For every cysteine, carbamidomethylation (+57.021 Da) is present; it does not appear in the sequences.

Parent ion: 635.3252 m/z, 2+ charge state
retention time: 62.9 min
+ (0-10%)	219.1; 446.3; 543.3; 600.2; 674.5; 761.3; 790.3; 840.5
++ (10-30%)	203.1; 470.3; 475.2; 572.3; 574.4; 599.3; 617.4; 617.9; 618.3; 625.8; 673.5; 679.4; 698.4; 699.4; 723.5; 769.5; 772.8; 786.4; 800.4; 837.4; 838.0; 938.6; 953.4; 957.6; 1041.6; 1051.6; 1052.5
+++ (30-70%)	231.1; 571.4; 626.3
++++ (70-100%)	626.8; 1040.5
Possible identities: {"AM(ox)LNTSTQFLK": 0.99}
Modified residues: oxidation on M2
Calculated monoisotopic mass: 1268.6435 Da
Error: -6.0 ppm
Bond coverage: 4 of 10
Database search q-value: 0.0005
Stretches of unproven order: A1-M2, S6-K11
Fragment annotation:
b2: 219.1
b4: 446.3
b6-NH3: 617.4
precursor-H2O++: 626.8
y6: 723.5
y8: 938.6
y9: 1051.6
y9 iso1: 1052.5

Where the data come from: The sample comes from Prymnesium parvum. Digestion enzyme: trypsin. MS2 spectra: CID, acquired on Orbitrap Fusion. The fragment scans are low resolution (about ±0.5 m/z).